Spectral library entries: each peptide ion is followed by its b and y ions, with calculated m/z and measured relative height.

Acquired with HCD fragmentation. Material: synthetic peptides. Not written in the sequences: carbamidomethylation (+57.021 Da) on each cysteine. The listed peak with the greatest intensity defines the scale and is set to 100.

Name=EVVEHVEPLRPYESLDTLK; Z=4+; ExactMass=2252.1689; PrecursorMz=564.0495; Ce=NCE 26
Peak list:
m=147.113;h=7 "y1"
m=229.118;h=8 "b2"
m=260.197;h=2 "y2"
m=295.181;h=2 "y5^2"
m=297.648;h=7 "b5^2"
m=361.245;h=6 "y3"
m=476.271;h=18 "y4"
m=477.933;h=17 "y12^3"
m=589.356;h=6 "y5"
m=594.288;h=8 "b5"
m=599.656;h=29 "y15^3"
m=611.327;h=6 "y10^2"
m=642.670;h=55 "y16^3"
m=643.349;h=25 "b11^2"
m=667.869;h=3 "y11^2"
m=675.693;h=100 "y17^3"
m=708.716;h=6 "y18^3"
m=716.396;h=85 "y12^2"
m=780.917;h=19 "y13^2"
m=789.402;h=3 "b13^2"
m=830.451;h=17 "y14^2"
m=898.981;h=5 "y15^2"

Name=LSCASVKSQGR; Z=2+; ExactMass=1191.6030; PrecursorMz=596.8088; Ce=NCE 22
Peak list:
m=232.140;h=7 "y2"
m=361.154;h=10 "b3"
m=432.191;h=13 "b4"
m=447.231;h=48 "y4"
m=496.751;h=100 "y9^2"
m=540.267;h=64 "y10^2"
m=575.326;h=46 "y5"
m=618.292;h=14 "b6"
m=674.394;h=20 "y6"
m=746.387;h=7 "b7"
m=761.426;h=42 "y7"
m=832.464;h=23 "y8"
m=992.494;h=12 "y9"

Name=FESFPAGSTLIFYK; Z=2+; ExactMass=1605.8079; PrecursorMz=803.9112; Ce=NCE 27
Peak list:
m=147.113;h=3 "y1"
m=277.118;h=45 "b2"
m=310.176;h=5 "y2"
m=364.150;h=36 "b3"
m=457.245;h=10 "y3"
m=511.219;h=3 "b4"
m=548.805;h=43 "y10^2"
m=570.329;h=5 "y4"
m=608.271;h=1 "b5"
m=622.340;h=12 "y11^2"
m=665.856;h=1 "y12^2"
m=679.309;h=1 "b6"
m=683.413;h=2 "y5"
m=730.377;h=1 "y13^2"
m=736.330;h=1 "b7"
m=784.460;h=3 "y6"
m=871.492;h=3 "y7"
m=928.514;h=11 "y8"
m=999.551;h=10 "y9"
m=1037.494;h=1 "b10"
m=1096.604;h=100 "y10"
m=1150.578;h=1 "b11"
m=1243.672;h=5 "y11"
m=1297.646;h=1 "b12"
m=1330.704;h=15 "y12"
m=1459.747;h=1 "y13"

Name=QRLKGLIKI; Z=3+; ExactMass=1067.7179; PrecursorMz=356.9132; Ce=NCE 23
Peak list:
m=132.102;h=69 "y1"
m=260.197;h=34 "y2"
m=263.677;h=9 "b4^2"
m=285.167;h=11 "b2"
m=292.187;h=9 "b5^2"
m=348.729;h=12 "b6^2"
m=373.281;h=26 "y3"
m=398.251;h=10 "b3"
m=405.271;h=19 "b7^2"
m=469.319;h=100 "b8^2"
m=470.837;h=10 "y8^2"
m=526.346;h=50 "b4"
m=543.386;h=43 "y5"
m=696.452;h=28 "b6"
m=809.536;h=50 "b7"

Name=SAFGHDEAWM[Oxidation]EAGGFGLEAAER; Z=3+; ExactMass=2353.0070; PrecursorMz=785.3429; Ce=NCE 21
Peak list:
m=175.119;h=4 "y1"
m=304.162;h=6 "y2"
m=375.199;h=12 "y3"
m=446.236;h=14 "y4"
m=446.730;h=9 "y8^2"
m=475.241;h=2 "y9^2"
m=501.209;h=5 "b9^2"
m=503.751;h=8 "y10^2"
m=539.270;h=10 "y11^2"
m=574.727;h=31 "b10^2"
m=575.278;h=25 "y5"
m=603.791;h=6 "y12^2"
m=639.248;h=73 "b11^2"
m=674.767;h=53 "b12^2"
m=677.309;h=12 "y13^2"
m=688.362;h=18 "y6"
m=703.278;h=22 "b13^2"
m=731.788;h=42 "b14^2"
m=744.295;h=3 "b7"
m=745.384;h=79 "y7"
m=770.348;h=6 "y14^2"
m=805.322;h=25 "b15^2"
m=815.332;h=15 "b8"
m=833.833;h=21 "b16^2"
m=890.375;h=11 "b17^2"
m=892.452;h=25 "y8"
m=949.474;h=37 "y9"
m=954.896;h=3 "b18^2"
m=990.415;h=7 "b19^2"
m=1001.411;h=25 "b9"
m=1006.495;h=100 "y10"
m=1077.532;h=19 "y11"
m=1148.447;h=11 "b10"
m=1206.575;h=18 "y12"
m=1277.489;h=10 "b11"
m=1348.526;h=10 "b12"
m=1405.548;h=4 "b13"
m=1462.569;h=6 "b14"

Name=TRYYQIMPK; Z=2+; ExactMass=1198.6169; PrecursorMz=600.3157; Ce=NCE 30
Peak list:
m=147.113;h=15 "y1"
m=244.166;h=100 "y2"
m=258.156;h=1 "b2"
m=356.674;h=11 "b5^2"
m=375.206;h=11 "y3"
m=413.216;h=5 "b6^2"
m=584.283;h=3 "b4"
m=712.341;h=24 "b5"
m=779.412;h=1 "y6"
m=825.425;h=40 "b6"
m=942.475;h=3 "y7"
m=956.466;h=96 "b7"

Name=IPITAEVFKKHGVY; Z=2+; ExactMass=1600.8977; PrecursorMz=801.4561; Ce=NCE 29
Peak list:
m=182.081;h=6 "y1"
m=211.144;h=79 "b2"
m=281.150;h=1 "y2"
m=324.228;h=15 "b3"
m=338.171;h=1 "y3"
m=425.276;h=15 "b4"
m=475.230;h=37 "y4"
m=489.282;h=2 "y8^2"
m=496.313;h=7 "b5"
m=553.803;h=2 "y9^2"
m=589.322;h=4 "y10^2"
m=603.325;h=20 "y5"
m=625.356;h=13 "b6"
m=632.874;h=6 "b11^2"
m=639.846;h=28 "y11^2"
m=661.385;h=7 "b12^2"
m=696.388;h=11 "y12^2"
m=710.919;h=29 "b13^2"
m=724.424;h=8 "b7"
m=731.420;h=14 "y6"
m=744.914;h=100 "y13^2"
m=871.492;h=2 "b8"
m=878.488;h=20 "y7"
m=977.557;h=13 "y8"
m=999.587;h=3 "b9"
m=1106.599;h=13 "y9"
m=1127.682;h=6 "b10"
m=1177.636;h=16 "y10"
m=1278.684;h=26 "y11"
m=1391.768;h=13 "y12"
m=1488.821;h=2 "y13"

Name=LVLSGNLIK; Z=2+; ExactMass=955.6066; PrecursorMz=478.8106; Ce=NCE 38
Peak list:
m=147.113;h=46 "y1"
m=213.160;h=74 "b2"
m=260.197;h=29 "y2"
m=373.281;h=15 "y3"
m=544.345;h=24 "y5"
m=584.340;h=8 "b6"
m=631.377;h=74 "y6"
m=744.461;h=100 "y7"
m=843.530;h=7 "y8"

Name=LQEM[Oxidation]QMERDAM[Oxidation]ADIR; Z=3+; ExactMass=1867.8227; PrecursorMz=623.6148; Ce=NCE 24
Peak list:
m=175.119;h=3 "y1"
m=242.150;h=30 "b2"
m=288.203;h=42 "y2"
m=371.193;h=5 "b3"
m=474.267;h=2 "y4"
m=482.237;h=4 "y8^2"
m=518.228;h=2 "b4"
m=531.739;h=1 "b8^2"
m=546.759;h=6 "y9^2"
m=589.252;h=2 "b9^2"
m=612.279;h=31 "y10^2"
m=621.302;h=3 "y5"
m=624.771;h=1 "b10^2"
m=646.286;h=1 "b5"
m=676.308;h=10 "y11^2"
m=692.340;h=2 "y6"
m=698.289;h=2 "b11^2"
m=749.826;h=15 "y12^2"
m=777.327;h=1 "b6"
m=791.321;h=13 "b13^2"
m=814.347;h=100 "y13^2"
m=878.377;h=12 "y14^2"
m=1177.498;h=1 "b9"

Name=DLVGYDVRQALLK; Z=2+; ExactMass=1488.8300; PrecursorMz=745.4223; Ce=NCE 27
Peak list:
m=147.113;h=63 "y1"
m=229.118;h=100 "b2"
m=260.197;h=68 "y2"
m=328.187;h=24 "b3"
m=373.281;h=12 "y3"
m=385.208;h=16 "b4"
m=414.277;h=7 "y7^2"
m=444.318;h=9 "y4"
m=471.790;h=6 "y8^2"
m=523.767;h=9 "b9^2"
m=548.271;h=6 "b5"
m=553.322;h=10 "y9^2"
m=559.285;h=26 "b10^2"
m=572.377;h=6 "y5"
m=581.833;h=39 "y10^2"
m=615.828;h=13 "b11^2"
m=631.367;h=82 "y11^2"
m=663.298;h=9 "b6"
m=687.909;h=75 "y12^2"
m=728.478;h=11 "y6"
m=762.367;h=4 "b7"
m=827.546;h=48 "y7"
m=918.468;h=9 "b8"
m=942.573;h=31 "y8"
m=1105.636;h=20 "y9"
m=1117.564;h=33 "b10"
m=1162.658;h=79 "y10"
m=1230.648;h=79 "b11"
m=1261.726;h=16 "y11"
m=1343.732;h=63 "b12"

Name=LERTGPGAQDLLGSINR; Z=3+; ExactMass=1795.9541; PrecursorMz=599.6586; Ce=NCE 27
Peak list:
m=175.119;h=2 "y1"
m=243.134;h=3 "b2"
m=245.143;h=1 "y4^2"
m=273.653;h=1 "y5^2"
m=279.156;h=1 "b5^2"
m=289.162;h=3 "y2"
m=327.682;h=1 "b6^2"
m=330.195;h=3 "y6^2"
m=356.193;h=1 "b7^2"
m=386.737;h=1 "y7^2"
m=391.711;h=5 "b8^2"
m=399.235;h=2 "b3"
m=402.246;h=4 "y3"
m=444.251;h=1 "y8^2"
m=455.741;h=7 "b9^2"
m=489.278;h=12 "y4"
m=500.283;h=1 "b4"
m=508.280;h=1 "y9^2"
m=513.254;h=44 "b10^2"
m=543.799;h=1 "y10^2"
m=546.299;h=100 "y5"
m=557.304;h=4 "b5"
m=569.796;h=19 "b11^2"
m=620.836;h=1 "y12^2"
m=626.338;h=4 "b12^2"
m=649.347;h=1 "y13^2"
m=654.357;h=1 "b6"
m=654.849;h=1 "b13^2"
m=659.383;h=43 "y6"
m=698.365;h=1 "b14^2"
m=699.870;h=1 "y14^2"
m=711.378;h=4 "b7"
m=772.468;h=7 "y7"
m=777.921;h=1 "y15^2"
m=782.416;h=10 "b8"
m=842.442;h=1 "y16^2"
m=887.495;h=10 "y8"
m=910.474;h=3 "b9"
m=1015.553;h=1 "y9"
m=1025.501;h=12 "b10"
m=1086.590;h=1 "y10"
m=1138.585;h=7 "b11"
m=1143.612;h=1 "y11"
m=1251.669;h=1 "b12"

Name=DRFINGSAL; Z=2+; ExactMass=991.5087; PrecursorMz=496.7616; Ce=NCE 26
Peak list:
m=132.102;h=93 "y1"
m=203.139;h=64 "y2"
m=272.135;h=4 "b2"
m=290.171;h=4 "y3"
m=323.669;h=4 "b5^2"
m=347.193;h=3 "y4"
m=532.288;h=19 "b4"
m=646.331;h=18 "b5"
m=703.352;h=11 "b6"
m=790.384;h=65 "b7"
m=861.421;h=100 "b8"

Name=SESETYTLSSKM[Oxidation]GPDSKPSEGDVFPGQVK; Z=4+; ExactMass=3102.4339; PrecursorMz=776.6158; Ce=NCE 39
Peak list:
m=147.113;h=13 "y1"
m=216.134;h=18 "y4^2"
m=217.082;h=100 "b2"
m=246.181;h=13 "y2"
m=264.661;h=3 "y5^2"
m=304.114;h=13 "b3"
m=374.240;h=4 "y3"
m=431.261;h=9 "y4"
m=433.157;h=2 "b4"
m=528.314;h=100 "y5"
m=630.317;h=9 "y12^2"
m=675.382;h=21 "y6"
m=694.364;h=3 "y13^2"
m=737.880;h=2 "y14^2"
m=774.451;h=9 "y7"
m=872.431;h=5 "y17^2"
m=889.478;h=3 "y8"
m=946.499;h=8 "y9"
m=1075.542;h=4 "y10"
m=1153.570;h=1 "y22^2"
m=1162.574;h=7 "y11"
m=1259.627;h=23 "y12"
m=1387.722;h=2 "y13"
m=1474.754;h=2 "y14"